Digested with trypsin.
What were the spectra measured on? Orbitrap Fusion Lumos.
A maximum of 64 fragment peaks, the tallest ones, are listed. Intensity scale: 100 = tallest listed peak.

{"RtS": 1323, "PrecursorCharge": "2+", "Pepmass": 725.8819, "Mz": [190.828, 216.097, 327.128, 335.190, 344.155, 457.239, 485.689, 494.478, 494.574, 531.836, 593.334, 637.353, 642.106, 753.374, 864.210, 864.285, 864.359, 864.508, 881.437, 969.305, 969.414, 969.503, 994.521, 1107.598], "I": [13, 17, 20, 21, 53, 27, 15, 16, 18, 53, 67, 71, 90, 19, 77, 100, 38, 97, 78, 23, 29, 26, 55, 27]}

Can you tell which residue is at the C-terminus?
The residue is lysine (K).

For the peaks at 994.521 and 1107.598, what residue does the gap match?
Between the peaks lies a gap of 113.077, matching leucine or isoleucine (L/I), for which the residue mass is 113.084.

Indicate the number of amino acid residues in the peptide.
Number of residues: 13.

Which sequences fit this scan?
TNQLIQAM[+15.9949]SLSTK (99%)

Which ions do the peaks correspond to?
335.190: y3
753.374: y7
881.437: y8
994.521: y9
1107.598: y10
216.097: b2
344.155: b3
457.239: b4
327.128: b3-NH3

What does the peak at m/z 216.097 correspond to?
The peak at m/z 216.097 comes from b2, that is, the first 2 residues (TN), charge 1+.